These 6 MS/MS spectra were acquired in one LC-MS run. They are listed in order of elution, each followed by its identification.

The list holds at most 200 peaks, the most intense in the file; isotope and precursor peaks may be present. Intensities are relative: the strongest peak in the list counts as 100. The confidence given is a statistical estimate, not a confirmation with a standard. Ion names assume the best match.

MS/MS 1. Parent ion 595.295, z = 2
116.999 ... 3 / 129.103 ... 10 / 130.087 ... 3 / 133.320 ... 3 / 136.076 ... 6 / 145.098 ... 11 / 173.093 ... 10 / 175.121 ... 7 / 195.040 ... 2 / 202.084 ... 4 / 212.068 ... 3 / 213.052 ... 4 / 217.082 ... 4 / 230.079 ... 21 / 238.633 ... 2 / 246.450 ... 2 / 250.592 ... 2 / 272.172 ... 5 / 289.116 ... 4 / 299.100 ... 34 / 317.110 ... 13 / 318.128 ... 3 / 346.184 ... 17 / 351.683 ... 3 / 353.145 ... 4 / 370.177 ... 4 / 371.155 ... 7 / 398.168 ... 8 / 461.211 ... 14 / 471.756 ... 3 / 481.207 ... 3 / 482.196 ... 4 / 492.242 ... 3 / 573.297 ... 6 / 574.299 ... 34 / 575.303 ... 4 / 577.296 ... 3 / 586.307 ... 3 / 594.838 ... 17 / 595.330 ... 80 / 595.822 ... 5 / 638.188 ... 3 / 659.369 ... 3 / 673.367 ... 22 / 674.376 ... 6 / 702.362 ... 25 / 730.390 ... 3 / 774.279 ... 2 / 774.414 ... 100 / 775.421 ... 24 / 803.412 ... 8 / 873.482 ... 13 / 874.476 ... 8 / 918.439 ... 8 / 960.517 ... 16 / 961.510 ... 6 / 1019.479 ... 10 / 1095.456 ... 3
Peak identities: 175.121 y1; 346.184 y3; 461.211 y4; 574.299 y5; 673.367 y6; 774.414 y7; 873.482 y8; 960.517 y9; 230.079 b2; 317.110 b3; 471.756 y9-H2O++; 212.068 b2-H2O; 213.052 b2-NH3; 299.100 b3-H2O; 398.168 b4-H2O; 202.084 a2; 289.116 a3; 575.303 y5 M+1; 674.376 y6 M+1; 775.421 y7 M+1
Peptide: DNSVTVIDNGR (0.99)
Modified residues: none; Elemental formula: C47H80N16O20; Monoisotopic mass: 1188.5735 Da

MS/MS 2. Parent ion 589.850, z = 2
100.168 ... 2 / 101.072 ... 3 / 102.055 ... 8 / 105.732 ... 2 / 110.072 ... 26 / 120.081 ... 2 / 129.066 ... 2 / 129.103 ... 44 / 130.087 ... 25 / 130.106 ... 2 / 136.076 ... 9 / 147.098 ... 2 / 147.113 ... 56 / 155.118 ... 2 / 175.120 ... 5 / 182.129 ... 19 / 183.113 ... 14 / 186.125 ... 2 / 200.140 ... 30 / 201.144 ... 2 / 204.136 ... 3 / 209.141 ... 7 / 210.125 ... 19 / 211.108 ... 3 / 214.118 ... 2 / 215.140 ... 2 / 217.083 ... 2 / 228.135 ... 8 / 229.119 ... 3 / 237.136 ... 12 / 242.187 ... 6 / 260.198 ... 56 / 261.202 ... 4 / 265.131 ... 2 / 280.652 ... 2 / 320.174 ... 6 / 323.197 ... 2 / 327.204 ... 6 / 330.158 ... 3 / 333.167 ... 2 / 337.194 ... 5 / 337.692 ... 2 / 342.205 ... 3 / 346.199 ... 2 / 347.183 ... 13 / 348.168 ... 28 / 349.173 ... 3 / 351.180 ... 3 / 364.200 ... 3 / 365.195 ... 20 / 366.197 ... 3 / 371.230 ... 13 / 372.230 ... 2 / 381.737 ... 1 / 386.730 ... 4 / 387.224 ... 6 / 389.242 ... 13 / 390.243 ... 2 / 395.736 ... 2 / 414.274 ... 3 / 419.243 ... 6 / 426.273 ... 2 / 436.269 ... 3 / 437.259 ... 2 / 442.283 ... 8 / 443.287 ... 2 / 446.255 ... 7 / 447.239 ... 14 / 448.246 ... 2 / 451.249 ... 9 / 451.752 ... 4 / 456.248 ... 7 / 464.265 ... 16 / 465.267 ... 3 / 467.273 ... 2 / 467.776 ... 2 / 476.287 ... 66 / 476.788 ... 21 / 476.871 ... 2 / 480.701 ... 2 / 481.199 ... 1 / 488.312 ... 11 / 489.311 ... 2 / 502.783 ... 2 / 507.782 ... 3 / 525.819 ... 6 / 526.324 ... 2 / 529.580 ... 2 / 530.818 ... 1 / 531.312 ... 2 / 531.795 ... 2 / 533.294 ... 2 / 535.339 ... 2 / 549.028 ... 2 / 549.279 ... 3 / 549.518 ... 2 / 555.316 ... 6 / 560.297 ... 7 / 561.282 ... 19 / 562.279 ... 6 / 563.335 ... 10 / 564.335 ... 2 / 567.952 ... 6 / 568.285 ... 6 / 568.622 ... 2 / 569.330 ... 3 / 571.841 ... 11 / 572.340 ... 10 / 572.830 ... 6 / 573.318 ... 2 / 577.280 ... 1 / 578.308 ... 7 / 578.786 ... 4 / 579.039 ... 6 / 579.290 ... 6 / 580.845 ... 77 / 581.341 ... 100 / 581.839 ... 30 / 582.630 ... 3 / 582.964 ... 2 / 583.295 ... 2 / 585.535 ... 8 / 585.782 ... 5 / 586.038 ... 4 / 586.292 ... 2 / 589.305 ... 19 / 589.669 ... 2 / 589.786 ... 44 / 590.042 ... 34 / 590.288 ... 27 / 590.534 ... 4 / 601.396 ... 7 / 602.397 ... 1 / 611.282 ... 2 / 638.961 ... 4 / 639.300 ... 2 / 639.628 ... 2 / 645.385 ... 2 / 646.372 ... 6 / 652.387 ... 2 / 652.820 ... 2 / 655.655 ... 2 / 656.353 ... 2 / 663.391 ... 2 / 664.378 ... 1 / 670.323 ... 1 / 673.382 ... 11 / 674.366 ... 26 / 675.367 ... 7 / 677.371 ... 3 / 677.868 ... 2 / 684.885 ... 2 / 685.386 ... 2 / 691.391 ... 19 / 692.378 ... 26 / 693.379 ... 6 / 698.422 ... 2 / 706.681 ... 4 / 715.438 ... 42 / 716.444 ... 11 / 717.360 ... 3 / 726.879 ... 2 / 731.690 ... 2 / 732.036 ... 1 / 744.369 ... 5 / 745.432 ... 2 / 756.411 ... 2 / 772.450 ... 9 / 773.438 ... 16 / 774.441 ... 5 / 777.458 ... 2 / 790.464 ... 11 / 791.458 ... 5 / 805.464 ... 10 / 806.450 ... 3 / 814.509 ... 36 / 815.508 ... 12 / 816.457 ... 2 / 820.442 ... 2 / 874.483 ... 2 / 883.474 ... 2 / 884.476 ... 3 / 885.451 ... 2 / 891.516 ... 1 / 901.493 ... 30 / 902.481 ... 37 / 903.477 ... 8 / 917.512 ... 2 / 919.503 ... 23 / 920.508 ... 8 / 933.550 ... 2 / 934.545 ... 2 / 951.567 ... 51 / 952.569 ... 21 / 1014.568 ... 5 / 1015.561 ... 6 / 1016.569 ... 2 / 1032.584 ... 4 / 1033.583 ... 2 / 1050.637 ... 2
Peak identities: 147.113 y1; 260.198 y2; 389.242 y3; 488.312 y4; 601.396 y5; 715.438 y6; 814.509 y7; 951.567 y8; 476.287 y8++; 1050.637 y9; 525.819 y9++; 228.135 b2; 365.195 b3; 464.265 b4; 578.308 b5; 691.391 b6; 346.199 b6++; 790.464 b7; 395.736 b7++; 919.503 b8; 1032.584 b9; 129.103 y1-H2O; 130.087 y1-NH3; 242.187 y2-H2O; 371.230 y3-H2O; 933.550 y8-H2O; 934.545 y8-NH3; 210.125 b2-H2O; 211.108 b2-NH3; 347.183 b3-H2O; 348.168 b3-NH3; 446.255 b4-H2O; 447.239 b4-NH3; 560.297 b5-H2O; 561.282 b5-NH3; 280.652 b5-H2O++; 673.382 b6-H2O; 674.366 b6-NH3; 772.450 b7-H2O; 773.438 b7-NH3; 386.730 b7-H2O++; 387.224 b7-NH3++; 901.493 b8-H2O; 902.481 b8-NH3; 451.249 b8-H2O++; 1014.568 b9-H2O; 1015.561 b9-NH3; 101.072 a1; 200.140 a2; 436.269 a4; 580.845 parent-H2O++; 581.341 parent-NH3++; 186.125 VN-CO internal; 209.141 VH-CO internal; 214.118 VN internal; 229.119 VE internal; 237.136 VH internal; 327.204 VNI internal; 342.205 IVE internal; 351.180 HVN internal; 426.273 VNIV internal; 456.248 NIVE internal; 102.055 E immonium; 110.072 H immonium; 130.106 y1-H2O M+1; 201.144 a2 M+1; 261.202 y2 M+1; 349.173 b3-NH3 M+1; 366.197 b3 M+1; 390.243 y3 M+1; 448.246 b4-NH3 M+1; 451.752 b8-H2O++ M+1; 465.267 b4 M+1; 476.788 y8++ M+1; 489.311 y4 M+1; 526.324 y9++ M+1; 581.839 parent-NH3++ M+1; 602.397 y5 M+1; 675.367 b6-NH3 M+1; 716.444 y6 M+1; 774.441 b7-NH3 M+1; 815.508 y7 M+1; 903.477 b8-NH3 M+1; 920.508 b8 M+1; 952.569 y8 M+1; 1016.569 b9-NH3 M+1; 1033.583 b9 M+1
Peptide: QVHVNIVEIK (0.99)
Modified residues: none; Elemental formula: C53H91N15O15; Monoisotopic mass: 1177.6819 Da

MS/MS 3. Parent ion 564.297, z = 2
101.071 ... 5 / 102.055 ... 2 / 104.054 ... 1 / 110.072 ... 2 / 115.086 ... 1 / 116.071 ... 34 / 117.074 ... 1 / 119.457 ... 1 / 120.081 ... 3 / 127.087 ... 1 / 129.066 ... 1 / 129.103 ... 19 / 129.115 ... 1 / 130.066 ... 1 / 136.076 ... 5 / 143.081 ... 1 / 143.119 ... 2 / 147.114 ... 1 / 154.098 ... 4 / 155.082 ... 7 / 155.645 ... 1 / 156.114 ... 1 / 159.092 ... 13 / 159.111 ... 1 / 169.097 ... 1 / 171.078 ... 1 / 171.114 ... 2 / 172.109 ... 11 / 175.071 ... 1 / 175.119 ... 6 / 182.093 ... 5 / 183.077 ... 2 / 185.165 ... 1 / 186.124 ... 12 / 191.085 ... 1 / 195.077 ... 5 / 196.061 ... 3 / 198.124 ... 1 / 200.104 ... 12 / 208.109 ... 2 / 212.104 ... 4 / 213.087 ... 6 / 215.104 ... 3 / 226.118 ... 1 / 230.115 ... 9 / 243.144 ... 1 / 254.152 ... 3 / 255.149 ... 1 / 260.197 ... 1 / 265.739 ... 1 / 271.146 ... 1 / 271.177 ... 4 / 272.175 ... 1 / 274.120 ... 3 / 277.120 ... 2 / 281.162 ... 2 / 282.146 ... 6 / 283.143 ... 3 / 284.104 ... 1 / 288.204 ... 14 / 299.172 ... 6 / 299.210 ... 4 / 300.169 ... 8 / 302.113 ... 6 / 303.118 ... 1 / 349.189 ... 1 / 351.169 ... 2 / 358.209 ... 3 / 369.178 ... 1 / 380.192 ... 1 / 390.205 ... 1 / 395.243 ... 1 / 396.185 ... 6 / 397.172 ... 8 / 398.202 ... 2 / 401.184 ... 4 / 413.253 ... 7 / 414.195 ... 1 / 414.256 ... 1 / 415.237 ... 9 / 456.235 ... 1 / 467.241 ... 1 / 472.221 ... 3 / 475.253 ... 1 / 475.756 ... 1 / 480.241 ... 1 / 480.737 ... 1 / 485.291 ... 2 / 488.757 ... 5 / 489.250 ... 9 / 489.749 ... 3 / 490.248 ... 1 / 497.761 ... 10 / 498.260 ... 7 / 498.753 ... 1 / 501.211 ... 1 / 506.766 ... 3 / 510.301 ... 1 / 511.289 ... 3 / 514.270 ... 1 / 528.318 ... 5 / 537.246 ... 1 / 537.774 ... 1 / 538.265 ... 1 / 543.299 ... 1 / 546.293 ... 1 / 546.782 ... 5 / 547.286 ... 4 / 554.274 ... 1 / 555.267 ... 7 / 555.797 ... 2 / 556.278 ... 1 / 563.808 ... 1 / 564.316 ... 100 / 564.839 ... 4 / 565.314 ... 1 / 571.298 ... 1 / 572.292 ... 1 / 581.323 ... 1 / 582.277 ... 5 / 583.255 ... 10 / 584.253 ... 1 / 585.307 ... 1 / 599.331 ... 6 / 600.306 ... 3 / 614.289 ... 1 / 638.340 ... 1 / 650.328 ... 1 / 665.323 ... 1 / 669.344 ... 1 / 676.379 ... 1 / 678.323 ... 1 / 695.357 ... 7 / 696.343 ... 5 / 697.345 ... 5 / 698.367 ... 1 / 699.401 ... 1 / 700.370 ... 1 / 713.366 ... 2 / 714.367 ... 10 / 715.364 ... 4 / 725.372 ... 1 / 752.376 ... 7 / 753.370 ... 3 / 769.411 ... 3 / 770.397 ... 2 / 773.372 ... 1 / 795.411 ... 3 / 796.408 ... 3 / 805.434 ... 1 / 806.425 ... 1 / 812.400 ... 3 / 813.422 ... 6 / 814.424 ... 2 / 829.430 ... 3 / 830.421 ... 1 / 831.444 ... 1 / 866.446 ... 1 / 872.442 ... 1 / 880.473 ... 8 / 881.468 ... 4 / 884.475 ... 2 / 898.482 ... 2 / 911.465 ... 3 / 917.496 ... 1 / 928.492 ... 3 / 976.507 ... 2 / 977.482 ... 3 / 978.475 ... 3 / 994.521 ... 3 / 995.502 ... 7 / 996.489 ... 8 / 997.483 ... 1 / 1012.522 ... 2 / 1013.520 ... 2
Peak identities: 116.071 y1; 230.115 y2; 358.209 y3; 415.237 y4; 528.318 y5; 829.430 y7; 928.492 y8; 200.104 b2; 299.172 b3; 414.195 b4; 713.366 b6; 770.397 b7; 898.482 b8; 1012.522 b9; 506.766 b9++; 212.104 y2-H2O; 213.087 y2-NH3; 398.202 y4-NH3; 511.289 y5-NH3; 349.189 y6-NH3++; 812.400 y7-NH3; 911.465 y8-NH3; 456.235 y8-NH3++; 182.093 b2-H2O; 183.077 b2-NH3; 281.162 b3-H2O; 282.146 b3-NH3; 396.185 b4-H2O; 397.172 b4-NH3; 582.277 b5-H2O; 583.255 b5-NH3; 695.357 b6-H2O; 696.343 b6-NH3; 752.376 b7-H2O; 753.370 b7-NH3; 880.473 b8-H2O; 994.521 b9-H2O; 995.502 b9-NH3; 497.761 b9-H2O++; 101.071 a1; 172.109 a2; 271.177 a3; 143.119 AV-CO internal; 171.114 AV internal; 186.124 GK internal; 215.104 VD internal; 243.144 KN internal; 274.120 DW-CO internal; 299.210 LGK internal; 300.169 GKN internal; 302.113 DW internal; 401.184 VDW internal; 413.253 LGKN internal; 472.221 AVDW internal; 485.291 WLGK internal; 514.270 VDWL internal; 159.092 W immonium; 117.074 y1 M+1; 303.118 DW internal M+1; 414.256 LGKN internal M+1; 498.260 b9-H2O++ M+1; 584.253 b5-NH3 M+1; 697.345 b6-NH3 M+1; 1013.520 b9 M+1
Peptide: QAVDWLGKNP (0.99)
Modified residues: none; Elemental formula: C51H78N14O15; Monoisotopic mass: 1126.5771 Da

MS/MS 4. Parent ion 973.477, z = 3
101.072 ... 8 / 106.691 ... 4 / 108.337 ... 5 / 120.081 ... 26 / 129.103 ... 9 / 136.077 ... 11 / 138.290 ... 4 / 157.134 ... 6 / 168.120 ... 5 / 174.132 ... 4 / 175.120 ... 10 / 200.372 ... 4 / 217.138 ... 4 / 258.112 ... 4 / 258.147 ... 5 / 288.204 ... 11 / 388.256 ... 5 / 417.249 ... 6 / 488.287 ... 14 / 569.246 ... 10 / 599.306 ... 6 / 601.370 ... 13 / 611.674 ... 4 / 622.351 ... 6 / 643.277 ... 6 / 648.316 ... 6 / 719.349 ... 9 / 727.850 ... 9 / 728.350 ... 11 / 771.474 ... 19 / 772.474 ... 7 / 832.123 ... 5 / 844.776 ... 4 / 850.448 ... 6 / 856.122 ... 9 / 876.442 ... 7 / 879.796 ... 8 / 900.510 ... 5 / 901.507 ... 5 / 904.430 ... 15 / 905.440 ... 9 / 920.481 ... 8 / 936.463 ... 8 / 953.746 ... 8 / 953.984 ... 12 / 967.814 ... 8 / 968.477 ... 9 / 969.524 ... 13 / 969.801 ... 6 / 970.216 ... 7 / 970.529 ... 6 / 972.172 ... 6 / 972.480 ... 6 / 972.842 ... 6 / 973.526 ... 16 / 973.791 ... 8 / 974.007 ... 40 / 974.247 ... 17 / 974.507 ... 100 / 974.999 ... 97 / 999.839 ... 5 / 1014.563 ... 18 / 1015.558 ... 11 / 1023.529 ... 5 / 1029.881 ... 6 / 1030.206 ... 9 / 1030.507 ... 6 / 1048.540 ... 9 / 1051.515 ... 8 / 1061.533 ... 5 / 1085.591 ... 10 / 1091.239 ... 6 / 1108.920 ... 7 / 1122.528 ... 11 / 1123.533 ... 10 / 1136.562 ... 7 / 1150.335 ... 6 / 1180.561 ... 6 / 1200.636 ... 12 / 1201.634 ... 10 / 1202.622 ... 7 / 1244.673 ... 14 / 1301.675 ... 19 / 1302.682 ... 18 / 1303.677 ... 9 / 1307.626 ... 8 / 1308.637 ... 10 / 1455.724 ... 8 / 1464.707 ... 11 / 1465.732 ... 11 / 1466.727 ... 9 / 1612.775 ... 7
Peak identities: 175.120 y1; 288.204 y2; 417.249 y3; 488.287 y4; 601.370 y5; 771.474 y7; 900.510 y8; 1014.563 y9; 1085.591 y10; 1200.636 y11; 1301.675 y12; 1464.707 y13; 648.316 b6; 719.349 b7; 904.430 b9; 1051.515 b10; 1122.528 b11; 1307.626 b13; 727.850 b14++; 876.442 a9; 967.814 parent-NH3+++; 258.112 GEA internal; 101.072 Q immonium; 120.081 F immonium; 136.077 Y immonium; 728.350 b14++ M+1; 772.474 y7 M+1; 901.507 y8 M+1; 905.440 b9 M+1; 1015.558 y9 M+1; 1123.533 b11 M+1; 1201.634 y11 M+1; 1302.682 y12 M+1; 1303.677 y12 M+2; 1308.637 b13 M+1
Peptide: GRFTGEAGQFAGQFYTDANEGIIAELR (0.99)
Modified residues: none; Elemental formula: C129H192N36O42; Monoisotopic mass: 2917.3995 Da

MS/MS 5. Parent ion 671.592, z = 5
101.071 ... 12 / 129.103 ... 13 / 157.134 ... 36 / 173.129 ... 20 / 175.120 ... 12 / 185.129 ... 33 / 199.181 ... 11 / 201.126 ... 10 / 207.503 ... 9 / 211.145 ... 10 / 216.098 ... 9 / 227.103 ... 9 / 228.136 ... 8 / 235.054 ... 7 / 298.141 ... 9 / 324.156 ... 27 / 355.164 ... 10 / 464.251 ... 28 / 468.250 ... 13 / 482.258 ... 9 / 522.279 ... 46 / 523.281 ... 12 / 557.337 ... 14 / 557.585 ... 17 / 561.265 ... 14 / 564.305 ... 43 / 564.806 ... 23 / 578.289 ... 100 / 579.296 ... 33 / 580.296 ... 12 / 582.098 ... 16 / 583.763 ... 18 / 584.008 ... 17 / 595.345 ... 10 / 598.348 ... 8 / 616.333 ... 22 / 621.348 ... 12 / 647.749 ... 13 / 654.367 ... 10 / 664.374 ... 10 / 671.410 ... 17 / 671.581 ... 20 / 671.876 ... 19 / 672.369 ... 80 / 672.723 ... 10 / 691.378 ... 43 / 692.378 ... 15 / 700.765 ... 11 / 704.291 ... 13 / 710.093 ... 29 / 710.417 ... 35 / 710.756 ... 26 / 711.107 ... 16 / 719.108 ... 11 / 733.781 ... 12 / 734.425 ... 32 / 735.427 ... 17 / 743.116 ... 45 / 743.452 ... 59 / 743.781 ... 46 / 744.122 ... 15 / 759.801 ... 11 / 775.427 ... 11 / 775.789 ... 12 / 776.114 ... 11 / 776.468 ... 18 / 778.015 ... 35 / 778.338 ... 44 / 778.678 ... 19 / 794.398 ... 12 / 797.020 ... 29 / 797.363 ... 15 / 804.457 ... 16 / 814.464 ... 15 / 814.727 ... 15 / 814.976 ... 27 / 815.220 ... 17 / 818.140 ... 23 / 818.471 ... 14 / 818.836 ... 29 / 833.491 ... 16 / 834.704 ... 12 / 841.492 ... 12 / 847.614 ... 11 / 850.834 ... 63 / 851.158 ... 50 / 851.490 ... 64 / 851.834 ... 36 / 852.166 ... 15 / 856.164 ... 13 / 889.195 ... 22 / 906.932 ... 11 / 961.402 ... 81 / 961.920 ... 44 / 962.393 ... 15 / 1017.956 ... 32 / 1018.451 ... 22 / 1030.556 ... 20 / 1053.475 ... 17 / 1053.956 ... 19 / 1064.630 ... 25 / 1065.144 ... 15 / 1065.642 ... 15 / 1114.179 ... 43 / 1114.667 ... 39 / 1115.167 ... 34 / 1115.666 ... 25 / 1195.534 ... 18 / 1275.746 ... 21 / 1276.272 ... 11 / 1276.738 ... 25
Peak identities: 175.120 y1; 464.251 y4; 578.289 y5; 691.378 y6; 804.457 y7; 1030.556 y9; 564.305 y10++; 775.427 b13++; 1114.179 b19++; 743.116 b19+++; 1275.746 b22++; 850.834 b22+++; 561.265 y5-NH3; 324.156 PPE internal; 664.374 PPELLN internal; 101.071 Q immonium; 564.806 y10++ M+1; 579.296 y5 M+1; 580.296 y5 M+2; 692.378 y6 M+1; 743.452 b19+++ M+1; 743.781 b19+++ M+2; 744.122 b19+++ M+3
Peptide: VPLDQIREDLIEKVVRPIIPPELLNSTTR (0.90)
Modified residues: none; Elemental formula: C150H257N41O45; Monoisotopic mass: 3352.9082 Da

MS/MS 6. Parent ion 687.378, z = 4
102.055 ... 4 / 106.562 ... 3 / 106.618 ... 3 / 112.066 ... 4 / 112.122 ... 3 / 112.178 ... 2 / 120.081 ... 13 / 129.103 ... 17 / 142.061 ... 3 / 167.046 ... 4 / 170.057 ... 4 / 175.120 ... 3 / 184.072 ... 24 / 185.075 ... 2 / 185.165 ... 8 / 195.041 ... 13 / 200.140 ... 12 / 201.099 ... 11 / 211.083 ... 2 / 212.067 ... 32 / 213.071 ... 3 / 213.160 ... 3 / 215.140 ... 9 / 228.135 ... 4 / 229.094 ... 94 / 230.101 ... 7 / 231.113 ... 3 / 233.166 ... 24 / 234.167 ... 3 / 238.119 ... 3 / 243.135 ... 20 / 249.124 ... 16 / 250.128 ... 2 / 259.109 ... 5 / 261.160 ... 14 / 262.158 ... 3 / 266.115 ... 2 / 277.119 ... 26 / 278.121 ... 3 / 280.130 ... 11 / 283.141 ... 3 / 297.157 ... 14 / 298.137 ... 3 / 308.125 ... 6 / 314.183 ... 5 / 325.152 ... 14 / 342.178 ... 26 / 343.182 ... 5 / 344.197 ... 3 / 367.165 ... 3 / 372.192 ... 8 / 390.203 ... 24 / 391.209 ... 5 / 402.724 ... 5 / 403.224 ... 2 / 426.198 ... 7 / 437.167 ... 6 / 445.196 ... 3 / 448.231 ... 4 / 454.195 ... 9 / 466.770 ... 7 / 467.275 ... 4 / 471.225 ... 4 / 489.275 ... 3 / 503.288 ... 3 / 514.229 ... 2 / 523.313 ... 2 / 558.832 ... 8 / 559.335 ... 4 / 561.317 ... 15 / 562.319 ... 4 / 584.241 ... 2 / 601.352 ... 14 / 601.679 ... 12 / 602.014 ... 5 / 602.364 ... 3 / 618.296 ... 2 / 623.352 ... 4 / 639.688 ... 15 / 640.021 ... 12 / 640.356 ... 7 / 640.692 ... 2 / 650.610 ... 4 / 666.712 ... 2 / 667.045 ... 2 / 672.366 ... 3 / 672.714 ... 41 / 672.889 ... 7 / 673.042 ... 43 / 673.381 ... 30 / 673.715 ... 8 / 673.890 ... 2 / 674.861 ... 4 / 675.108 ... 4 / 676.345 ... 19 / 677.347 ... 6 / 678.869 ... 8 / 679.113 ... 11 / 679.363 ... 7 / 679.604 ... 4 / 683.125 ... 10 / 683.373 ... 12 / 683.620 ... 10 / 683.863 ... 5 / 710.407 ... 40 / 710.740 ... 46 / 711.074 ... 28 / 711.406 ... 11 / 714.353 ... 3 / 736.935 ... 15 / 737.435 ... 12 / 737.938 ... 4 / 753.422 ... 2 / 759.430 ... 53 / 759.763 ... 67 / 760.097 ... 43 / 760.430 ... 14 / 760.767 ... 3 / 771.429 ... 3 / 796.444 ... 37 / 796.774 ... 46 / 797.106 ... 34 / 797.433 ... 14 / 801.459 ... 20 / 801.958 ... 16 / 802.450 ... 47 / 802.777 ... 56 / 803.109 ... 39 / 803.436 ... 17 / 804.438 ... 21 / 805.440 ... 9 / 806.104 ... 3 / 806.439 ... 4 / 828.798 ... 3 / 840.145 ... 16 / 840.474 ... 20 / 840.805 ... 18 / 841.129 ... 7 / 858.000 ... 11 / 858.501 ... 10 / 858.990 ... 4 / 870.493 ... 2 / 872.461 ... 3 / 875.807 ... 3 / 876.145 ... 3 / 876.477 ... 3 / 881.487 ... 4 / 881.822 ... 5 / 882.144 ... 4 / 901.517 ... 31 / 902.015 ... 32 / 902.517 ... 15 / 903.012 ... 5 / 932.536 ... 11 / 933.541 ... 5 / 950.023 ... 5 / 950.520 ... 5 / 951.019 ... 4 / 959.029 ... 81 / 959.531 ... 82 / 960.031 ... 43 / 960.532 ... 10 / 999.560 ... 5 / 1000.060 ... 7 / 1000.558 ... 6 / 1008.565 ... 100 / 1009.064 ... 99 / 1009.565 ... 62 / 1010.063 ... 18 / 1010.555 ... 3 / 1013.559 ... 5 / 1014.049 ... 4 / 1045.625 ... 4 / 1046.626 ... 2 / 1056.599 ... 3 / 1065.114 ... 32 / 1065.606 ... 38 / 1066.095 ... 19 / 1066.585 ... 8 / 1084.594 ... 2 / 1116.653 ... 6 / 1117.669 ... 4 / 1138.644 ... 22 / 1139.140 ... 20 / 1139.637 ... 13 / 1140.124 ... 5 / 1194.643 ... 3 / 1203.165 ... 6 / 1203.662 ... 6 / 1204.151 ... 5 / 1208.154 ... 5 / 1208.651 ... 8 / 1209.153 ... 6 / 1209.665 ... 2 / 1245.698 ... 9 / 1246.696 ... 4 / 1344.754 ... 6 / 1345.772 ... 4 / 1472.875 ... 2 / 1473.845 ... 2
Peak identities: 175.120 y1; 448.231 y3; 561.317 y4; 676.345 y5; 804.438 y6; 402.724 y6++; 932.536 y7; 466.770 y7++; 1045.625 y8; 523.313 y8++; 1116.653 y9; 558.832 y9++; 1245.698 y10; 623.352 y10++; 672.889 y11++; 1472.875 y12; 736.935 y12++; 801.459 y13++; 858.000 y14++; 901.517 y15++; 601.352 y15+++; 959.029 y16++; 639.688 y16+++; 1008.565 y17++; 672.714 y17+++; 1065.114 y18++; 710.407 y18+++; 1138.644 y19++; 759.430 y19+++; 1203.165 y20++; 802.450 y20+++; 840.145 y21+++; 229.094 b2; 342.178 b3; 471.225 b4; 618.296 b5; 950.023 y16-H2O++; 999.560 y17-H2O++; 1000.060 y17-NH3++; 1056.599 y18-NH3++; 1194.643 y20-NH3++; 211.083 b2-H2O; 212.067 b2-NH3; 325.152 b3-NH3; 454.195 b4-NH3; 714.353 b6-NH3; 1084.594 b19-H2O++; 201.099 a2; 314.183 a3; 683.125 parent-NH3++++; 185.165 IV-CO internal; 200.140 NI-CO internal; 213.160 IV internal; 215.140 IE-CO internal; 228.135 NI internal; 233.166 FI-CO internal; 243.135 IE internal; 249.124 EF-CO internal; 259.109 EF-H2O internal; 261.160 FI internal; 277.119 EF internal; 372.192 IEF-H2O internal; 390.203 IEF internal; 445.196 DSLE internal; 489.275 EFIV internal; 503.288 IEFI internal; 102.055 E immonium; 120.081 F immonium; 213.071 b2-NH3 M+1; 234.167 FI-CO internal M+1; 250.128 EF-CO internal M+1; 278.121 EF internal M+1; 343.182 b3 M+1; 391.209 IEF internal M+1; 403.224 y6++ M+1; 467.275 y7++ M+1; 559.335 y9++ M+1; 562.319 y4 M+1; 640.021 y16+++ M+1; 640.356 y16+++ M+2; 640.692 y16+++ M+3; 673.042 y17+++ M+1; 673.381 y17+++ M+2; 673.715 y17+++ M+3; 677.347 y5 M+1; 683.373 parent-NH3++++ M+1; 683.620 parent-NH3++++ M+2; 710.740 y18+++ M+1; 711.074 y18+++ M+2; 711.406 y18+++ M+3; 737.435 y12++ M+1; 737.938 y12++ M+2; 759.763 y19+++ M+1; 760.097 y19+++ M+2; 760.430 y19+++ M+3; 801.958 y13++ M+1; 802.777 y20+++ M+1; 803.109 y20+++ M+2; 805.440 y6 M+1; 806.439 y6 M+2; 840.474 y21+++ M+1; 840.805 y21+++ M+2; 858.501 y14++ M+1; 902.015 y15++ M+1; 902.517 y15++ M+2; 903.012 y15++ M+3; 933.541 y7 M+1; 950.520 y16-H2O++ M+1; 951.019 y16-H2O++ M+2; 959.531 y16++ M+1; 960.031 y16++ M+2; 960.532 y16++ M+3; 1000.558 y17-NH3++ M+1; 1009.064 y17++ M+1; 1009.565 y17++ M+2; 1010.063 y17++ M+3; 1046.626 y8 M+1; 1065.606 y18++ M+1; 1139.140 y19++ M+1; 1139.637 y19++ M+2; 1203.662 y20++ M+1; 1246.696 y10 M+1
Peptide: NNIEFIVDSLEKVEALKKDLWSR (0.99)
Modified residues: none; Elemental formula: C124H200N32O38; Monoisotopic mass: 2745.4701 Da

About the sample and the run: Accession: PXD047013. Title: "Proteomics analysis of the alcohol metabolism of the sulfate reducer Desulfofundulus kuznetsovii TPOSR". Sample from Desulfofundulus sp. TPOSR. Recorded for this sample: strain: TPOSR (DSM 110707); genome: GCF_011393055.1; material: cells; treatment: lactate (20 mM) as electron donor; time: mid-exponential phase. enzyme=trypsin. Spectra were acquired by HCD fragmentation; the instrument was Orbitrap Exploris 480.